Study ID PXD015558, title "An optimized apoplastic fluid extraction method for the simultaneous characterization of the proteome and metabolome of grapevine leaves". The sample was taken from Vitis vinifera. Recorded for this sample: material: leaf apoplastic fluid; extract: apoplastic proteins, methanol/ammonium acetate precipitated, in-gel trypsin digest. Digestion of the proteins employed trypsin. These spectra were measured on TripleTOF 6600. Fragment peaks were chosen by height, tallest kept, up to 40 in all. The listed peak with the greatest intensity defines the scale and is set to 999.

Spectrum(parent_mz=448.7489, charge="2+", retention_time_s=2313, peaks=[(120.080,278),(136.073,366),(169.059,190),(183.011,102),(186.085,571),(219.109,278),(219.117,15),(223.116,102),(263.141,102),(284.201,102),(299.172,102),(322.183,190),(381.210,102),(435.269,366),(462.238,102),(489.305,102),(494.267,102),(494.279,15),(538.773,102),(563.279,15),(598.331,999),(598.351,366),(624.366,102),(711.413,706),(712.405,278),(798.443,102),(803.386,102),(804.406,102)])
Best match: GQLYIFR
Estimated confidence: fairly high
Other candidates: none close
Modifications: none; Formula: C43H65N11O10; Mass error: -9.3 ppm; Intensity explained: 68%; Backbone bonds with an ion: 4 of 6; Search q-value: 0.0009
Annotation:
- 598.331: y4
- 711.413: y5
- 186.085: b2
- 136.073: Imm-Y
- 435.269: y3
- 120.080: Imm-F
- 712.405: y5 isotope
- 169.059: b2-NH3
- 322.183: y2
- 299.172: b3
- 462.238: b4